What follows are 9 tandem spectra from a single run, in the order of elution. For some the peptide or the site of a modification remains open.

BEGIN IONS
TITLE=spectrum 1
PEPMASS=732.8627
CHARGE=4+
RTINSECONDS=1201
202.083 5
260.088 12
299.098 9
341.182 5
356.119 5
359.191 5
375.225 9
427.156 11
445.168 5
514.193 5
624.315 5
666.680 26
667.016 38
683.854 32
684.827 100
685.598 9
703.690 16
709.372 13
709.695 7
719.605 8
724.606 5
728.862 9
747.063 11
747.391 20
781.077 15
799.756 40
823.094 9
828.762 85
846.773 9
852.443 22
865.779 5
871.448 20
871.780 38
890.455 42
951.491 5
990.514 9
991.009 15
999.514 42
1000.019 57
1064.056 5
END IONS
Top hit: DGSGGASGTLQPSSGGGSSNSRERHRLVSK
Confidence: highly likely
Molecular formula: C115H194N44O46; Species: Homo sapiens
Annotation:
  202.083 int(SN)
  260.088 b3
  299.098 b4-H2O
  356.119 b5-H2O
  359.191 int(SGTL)
  427.156 b6-H2O
  445.168 b6
  514.193 b7-H2O
  666.680 y19+++
  667.016 y19+++ iso1
  709.372 y20+++
  747.063 y21+++
  747.391 y21+++ iso1
  799.756 y23+++
  828.762 y24+++
  852.443 y25+++
  871.448 y26+++
  871.780 y26+++ iso1
  890.455 y27+++
  990.514 y19-H2O++
  991.009 y19-NH3++
  999.514 y19++
  1000.019 y19++ iso1

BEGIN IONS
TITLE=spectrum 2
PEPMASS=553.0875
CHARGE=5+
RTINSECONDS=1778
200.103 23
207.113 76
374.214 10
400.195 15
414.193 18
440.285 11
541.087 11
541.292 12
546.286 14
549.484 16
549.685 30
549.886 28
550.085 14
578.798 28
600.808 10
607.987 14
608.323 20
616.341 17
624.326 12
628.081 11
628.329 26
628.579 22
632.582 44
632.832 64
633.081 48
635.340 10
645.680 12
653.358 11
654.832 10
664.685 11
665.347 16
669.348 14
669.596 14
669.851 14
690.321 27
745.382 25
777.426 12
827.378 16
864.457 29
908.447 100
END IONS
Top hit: SFSRPDHLNSHVRQVHSTERPFK
Confidence: about even
Annotation:
  207.113 a2
  414.193 b7++
  549.484 prec-H2O^5
  549.685 prec-NH3^5
  549.886 prec-NH3^5 iso1
  550.085 prec-NH3^5 iso2
  607.987 y15+++
  608.323 y15+++ iso1
  645.680 y16+++
  690.321 b6
  777.426 y6
  827.378 b7
  864.457 y7

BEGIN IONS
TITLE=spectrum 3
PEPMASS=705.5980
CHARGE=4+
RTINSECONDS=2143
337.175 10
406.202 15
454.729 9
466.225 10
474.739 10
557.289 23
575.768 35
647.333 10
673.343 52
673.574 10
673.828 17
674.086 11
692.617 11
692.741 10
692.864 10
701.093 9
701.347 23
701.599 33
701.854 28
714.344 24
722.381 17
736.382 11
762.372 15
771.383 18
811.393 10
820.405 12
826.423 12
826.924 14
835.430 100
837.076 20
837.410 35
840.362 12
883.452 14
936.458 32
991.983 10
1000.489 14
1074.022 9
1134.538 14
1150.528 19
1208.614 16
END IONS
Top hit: [Gln->pyro-Glu]-QAKPQHFQSDPEVASLPRRDGDTEK
Confidence: highly likely
Molecular formula: C120H187N37O42; Species: Homo sapiens
Annotation:
  337.175 b6++
  466.225 b8-NH3++
  474.739 b8++
  557.289 y15+++
  575.768 b10++
  673.343 b6
  701.093 prec-H2O++++
  701.347 prec-NH3++++
  701.599 prec-NH3++++ iso1
  701.854 prec-NH3++++ iso2
  722.381 y13++
  820.405 b7
  826.423 y15-H2O++
  826.924 y15-NH3++
  835.430 y15++
  837.076 y22+++
  837.410 y22+++ iso1
  936.458 y17++
  991.983 b18-NH3++
  1074.022 y19++
  1150.528 b10

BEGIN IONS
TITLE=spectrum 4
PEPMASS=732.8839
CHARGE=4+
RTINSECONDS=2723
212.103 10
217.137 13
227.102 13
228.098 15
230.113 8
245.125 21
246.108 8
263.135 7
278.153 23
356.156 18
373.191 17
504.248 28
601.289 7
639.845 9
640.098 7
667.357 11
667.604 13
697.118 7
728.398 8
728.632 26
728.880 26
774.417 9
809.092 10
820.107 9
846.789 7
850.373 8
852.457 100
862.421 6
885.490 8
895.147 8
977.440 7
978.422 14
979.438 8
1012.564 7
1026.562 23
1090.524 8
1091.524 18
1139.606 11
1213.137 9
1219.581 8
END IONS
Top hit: SGTQPHAATRLSLQQPRAELPGQPEMK
Confidence: about even
Annotation:
  212.103 int(TQ-H2O)
  227.102 int(PE)
  228.098 b3-H2O
  230.113 int(TQ)
  246.108 b3
  278.153 y2
  356.156 b4-H2O
  504.248 y4
  728.632 prec-NH3++++
  728.880 prec-NH3++++ iso1
  774.417 y21+++
  809.092 b23+++
  820.107 y22+++
  852.457 y23+++
  895.147 y24+++
  1213.137 b23++

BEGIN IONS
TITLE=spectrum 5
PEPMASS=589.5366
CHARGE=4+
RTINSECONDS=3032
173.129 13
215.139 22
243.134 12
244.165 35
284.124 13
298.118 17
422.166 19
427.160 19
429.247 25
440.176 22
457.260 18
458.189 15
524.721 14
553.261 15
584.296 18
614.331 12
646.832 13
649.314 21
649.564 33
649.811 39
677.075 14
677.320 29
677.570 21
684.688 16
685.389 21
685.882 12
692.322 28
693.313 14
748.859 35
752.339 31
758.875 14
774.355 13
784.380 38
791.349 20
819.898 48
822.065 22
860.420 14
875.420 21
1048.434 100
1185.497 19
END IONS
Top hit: ETASSLQAALVVHPC[Carbamidomethyl]PYC[Carbamidomethyl]SHK
Confidence: highly likely
Molecular formula: C101H159N29O32S2; Species: Homo sapiens
Annotation:
  284.124 b3-H2O
  458.189 b5-H2O
  524.721 y8++
  692.322 y11++
  748.859 y12++
  784.380 y13++
  791.349 y6
  819.898 y14++
  875.420 y15-NH3++
  1048.434 y8
  1185.497 y9

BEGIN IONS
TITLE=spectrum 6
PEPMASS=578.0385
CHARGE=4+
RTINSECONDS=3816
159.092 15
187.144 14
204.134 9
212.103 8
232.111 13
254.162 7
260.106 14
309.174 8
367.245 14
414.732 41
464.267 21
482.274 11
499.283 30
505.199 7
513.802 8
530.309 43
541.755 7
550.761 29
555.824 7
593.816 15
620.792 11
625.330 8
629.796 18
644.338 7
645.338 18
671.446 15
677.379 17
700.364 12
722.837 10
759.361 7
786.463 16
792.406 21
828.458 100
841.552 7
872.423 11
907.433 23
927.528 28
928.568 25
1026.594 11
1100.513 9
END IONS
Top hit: DPRLYFDDTC[Carbamidomethyl]VVPERLEGK
Confidence: almost certain
Molecular formula: C101H157N27O33S; Species: Homo sapiens
Annotation:
  204.134 y2
  232.111 int(C[Carbamidomethyl]V-CO)
  254.162 int(PR)
  260.106 int(C[Carbamidomethyl]V)
  367.245 int(PRL)
  414.732 y7++
  464.267 y8++
  482.274 b4
  513.802 y9++
  530.309 int(PRLY)
  593.816 y10++
  625.330 int(PERLE)
  644.338 y11++
  645.338 b5
  677.379 int(PRLYF)
  759.361 y13++
  792.406 b6
  828.458 y7
  907.433 b7
  927.528 y8
  1026.594 y9

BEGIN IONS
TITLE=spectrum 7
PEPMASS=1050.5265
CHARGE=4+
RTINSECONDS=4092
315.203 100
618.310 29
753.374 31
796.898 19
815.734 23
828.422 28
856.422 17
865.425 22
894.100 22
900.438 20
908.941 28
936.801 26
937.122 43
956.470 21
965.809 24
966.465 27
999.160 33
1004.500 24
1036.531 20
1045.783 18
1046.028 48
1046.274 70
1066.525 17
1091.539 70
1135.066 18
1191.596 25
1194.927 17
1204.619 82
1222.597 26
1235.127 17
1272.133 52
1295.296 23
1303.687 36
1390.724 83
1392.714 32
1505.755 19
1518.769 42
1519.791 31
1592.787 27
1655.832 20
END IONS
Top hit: SSLFHQGGRSSTFLSHSISNQANVHQSVISSWLSTDPAK selected as M+1
Confidence: highly likely
Molecular formula: C182H281N55O60; Species: Homo sapiens
Annotation:
  315.203 y3
  618.310 y6
  753.374 b14++
  796.898 b15++
  828.422 y15++
  856.422 b16-H2O++
  865.425 b16++
  894.100 b25+++
  900.438 y8-NH3
  908.941 b17++
  936.801 b26+++
  956.470 b18-H2O++
  965.809 b27+++
  1004.500 y9
  1036.531 b29+++
  1045.783 prec-H2O++++
  1046.028 prec-NH3++++
  1046.274 prec-NH3++++ iso1
  1091.539 y10
  1135.066 y21++
  1191.596 y22++
  1204.619 y11
  1222.597 b23++
  1235.127 y23++
  1272.133 b24++
  1295.296 b36+++
  1303.687 y12
  1390.724 y13
  1505.755 b14
  1518.769 y14
  1592.787 b15
  1655.832 y15

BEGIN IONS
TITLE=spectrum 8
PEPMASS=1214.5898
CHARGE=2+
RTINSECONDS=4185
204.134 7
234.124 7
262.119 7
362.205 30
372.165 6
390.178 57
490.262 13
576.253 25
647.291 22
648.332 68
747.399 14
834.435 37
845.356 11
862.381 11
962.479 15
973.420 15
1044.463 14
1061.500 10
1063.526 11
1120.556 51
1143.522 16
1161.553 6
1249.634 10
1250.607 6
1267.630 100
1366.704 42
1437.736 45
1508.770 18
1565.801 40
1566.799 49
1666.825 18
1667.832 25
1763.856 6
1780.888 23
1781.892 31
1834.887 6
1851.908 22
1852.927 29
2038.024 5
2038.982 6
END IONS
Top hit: NFQWANTGAAVFGTQSVGTQSAGK selected as M+1
Confidence: highly likely
Molecular formula: C106H159N31O35; Species: Homo sapiens
Annotation:
  204.134 y2
  234.124 a2
  262.119 b2
  362.205 y4
  372.165 b3-H2O
  390.178 b3
  490.262 y5
  576.253 b4
  647.291 b5
  648.332 y7
  747.399 y8
  834.435 y9
  845.356 b7-NH3
  862.381 b7
  962.479 y10
  973.420 b9-NH3
  1044.463 b10-NH3
  1061.500 b10
  1063.526 y11
  1120.556 y12
  1143.522 b11-NH3
  1249.634 y13-H2O
  1250.607 y13-NH3
  1267.630 y13
  1366.704 y14
  1437.736 y15
  1508.770 y16
  1565.801 y17
  1566.799 y17 iso1
  1666.825 y18
  1667.832 y18 iso1
  1763.856 y19-NH3
  1780.888 y19
  1781.892 y19 iso1
  1834.887 y20-NH3
  1851.908 y20
  2038.024 y21

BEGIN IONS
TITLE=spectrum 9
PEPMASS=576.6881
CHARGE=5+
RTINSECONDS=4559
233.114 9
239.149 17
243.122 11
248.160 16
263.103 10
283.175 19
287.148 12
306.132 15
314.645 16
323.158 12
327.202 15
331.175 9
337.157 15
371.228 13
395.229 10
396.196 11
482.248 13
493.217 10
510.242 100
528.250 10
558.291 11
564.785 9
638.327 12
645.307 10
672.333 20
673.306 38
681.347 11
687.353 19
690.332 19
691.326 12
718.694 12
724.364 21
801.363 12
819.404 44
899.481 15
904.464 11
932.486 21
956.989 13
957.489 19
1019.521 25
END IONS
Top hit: EQRNYQFDFLRPQHSLFNYFTK selected as M+1
Confidence: highly likely
Molecular formula: C134H188N36O36; Species: Homo sapiens
Annotation:
  248.160 y2
  263.103 int(FD)
  337.157 b5-H2O++
  395.229 y3
  396.196 b3-H2O
  510.242 b4-H2O
  528.250 b4
  558.291 y4
  638.327 y15+++
  672.333 y5
  673.306 b5-H2O
  801.363 b6-H2O
  819.404 y6
  899.481 y14++
  932.486 y7
  956.989 y15++
  957.489 y15++ iso1
  1019.521 y8

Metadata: The specimen is from Homo sapiens. Conditions of this sample: strain: U2OS; treatment: hydroxyurea; time: 24 h; extract: His10-SUMO-2 conjugate purification (denaturing). Digestion of the proteins employed trypsin. How were the ions fragmented? By HCD.